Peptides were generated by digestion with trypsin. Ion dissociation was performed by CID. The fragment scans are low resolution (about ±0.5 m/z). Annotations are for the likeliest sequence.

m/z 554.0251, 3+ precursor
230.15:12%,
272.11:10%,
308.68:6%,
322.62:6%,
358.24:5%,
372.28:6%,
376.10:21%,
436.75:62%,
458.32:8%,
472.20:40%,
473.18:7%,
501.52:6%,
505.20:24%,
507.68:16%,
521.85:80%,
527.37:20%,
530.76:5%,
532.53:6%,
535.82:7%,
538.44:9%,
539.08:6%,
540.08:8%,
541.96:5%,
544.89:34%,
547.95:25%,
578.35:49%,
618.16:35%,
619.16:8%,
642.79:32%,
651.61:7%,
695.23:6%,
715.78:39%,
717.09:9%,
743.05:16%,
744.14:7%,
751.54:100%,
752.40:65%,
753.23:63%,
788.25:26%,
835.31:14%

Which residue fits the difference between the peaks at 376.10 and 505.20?
The residue mass of glutamate (E) is 129.04, which matches the gap of 129.10.

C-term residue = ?
It is lysine (K).

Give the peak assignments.
b6++ 521.85, b4++ 436.75, b7++ 578.35, b5++ 472.20, y3+ 618.16, b8++ 642.79, y5+ 788.25, precursor-H2O+++ 547.95, y2+ 505.20, y1+ 376.10, y4+ 717.09, y3+ isotope 619.16, b3++ 372.28, b2++ 322.62

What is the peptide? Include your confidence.
[+229.1629]-GK[+229.1629]VEAVLEK[+229.1629]
Chance of being right: 99%
Lower-ranked matches: n/a

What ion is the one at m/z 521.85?
m/z 521.85 is assigned as b6++, that is, the first 6 residues (GKVEAV), charge 2+.

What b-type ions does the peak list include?
b2, b3, b4, b5, b6, b7 and b8.

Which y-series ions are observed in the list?
y1, y2, y3, y4 and y5.